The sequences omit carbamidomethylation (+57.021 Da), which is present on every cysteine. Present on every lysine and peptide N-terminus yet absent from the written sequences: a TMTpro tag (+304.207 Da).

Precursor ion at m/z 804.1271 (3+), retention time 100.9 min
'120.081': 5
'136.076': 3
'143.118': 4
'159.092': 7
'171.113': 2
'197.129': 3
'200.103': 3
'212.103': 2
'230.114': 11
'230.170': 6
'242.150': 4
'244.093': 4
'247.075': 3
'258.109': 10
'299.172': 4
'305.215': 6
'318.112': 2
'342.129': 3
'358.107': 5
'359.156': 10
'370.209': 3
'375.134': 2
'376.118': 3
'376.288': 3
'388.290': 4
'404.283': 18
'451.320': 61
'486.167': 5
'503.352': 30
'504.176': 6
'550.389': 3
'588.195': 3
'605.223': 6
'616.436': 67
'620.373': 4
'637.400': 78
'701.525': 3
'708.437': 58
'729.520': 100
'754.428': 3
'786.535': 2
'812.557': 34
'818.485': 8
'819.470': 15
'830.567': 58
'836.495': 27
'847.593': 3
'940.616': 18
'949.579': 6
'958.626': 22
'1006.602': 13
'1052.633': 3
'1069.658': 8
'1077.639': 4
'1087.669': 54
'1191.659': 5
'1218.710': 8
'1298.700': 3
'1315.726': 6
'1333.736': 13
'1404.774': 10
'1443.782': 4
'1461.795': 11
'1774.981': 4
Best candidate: VVLLTQEMDAGLQAWK
Confidence: 0.99
PTMs: only the fixed ones
Intensity explained: 93%
Bond coverage: 15 of 15
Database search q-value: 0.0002
Measured neutral mass: 2409.359 Da
Order not shown by the fragments: none
Ion assignments: internal GL-CO 143.12 | imm W 159.09 | internal GL 171.11 | internal QA 200.10 | internal TQ-H2O 212.10 | internal TQ 230.11 | internal LQ 242.15 | internal DAG 244.09 | internal MD 247.08 | internal QE 258.11 | internal GLQ 299.17 | intact tag 305.22 | internal MDA 318.11 | internal EMD-H2O 358.11 | internal TQE 359.16 | internal AGLQ 370.21 | internal MDAG 375.13 | internal EMD 376.12 | a1 376.29 | b1 404.28 | y1 451.32 | b2 503.35 | internal QEMD 504.18 | b3 616.44 | y2-NH3 620.37 | y2 637.40 | a4 701.53 | y3 708.44 | b4 729.52 | b5-H2O 812.56 | y4-H2O 818.49 | y4-NH3 819.47 | b5 830.57 | y4 836.50 | b6-H2O 940.62 | y5 949.58 | b6 958.63 | y6 1006.60 | b7-H2O 1069.66 | y7 1077.64 | b7 1087.67 | b8 1218.71 | b9-H2O 1315.73 | b9 1333.74 | b10 1404.77 | b11-H2O 1443.78 | b11 1461.80

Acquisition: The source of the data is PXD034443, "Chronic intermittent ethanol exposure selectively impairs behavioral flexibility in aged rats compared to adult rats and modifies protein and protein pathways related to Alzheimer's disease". Derived from Rattus norvegicus. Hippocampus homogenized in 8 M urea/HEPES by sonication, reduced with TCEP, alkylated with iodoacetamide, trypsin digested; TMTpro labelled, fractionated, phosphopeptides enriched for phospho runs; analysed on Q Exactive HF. The sample: material: hippocampus; time: young adult (8 weeks old at start); tmt mix: ethanol gavage and water gavage rats; fraction: 12. The protein sample was treated with trypsin for digestion. Mass spectrometer used: Q Exactive HF.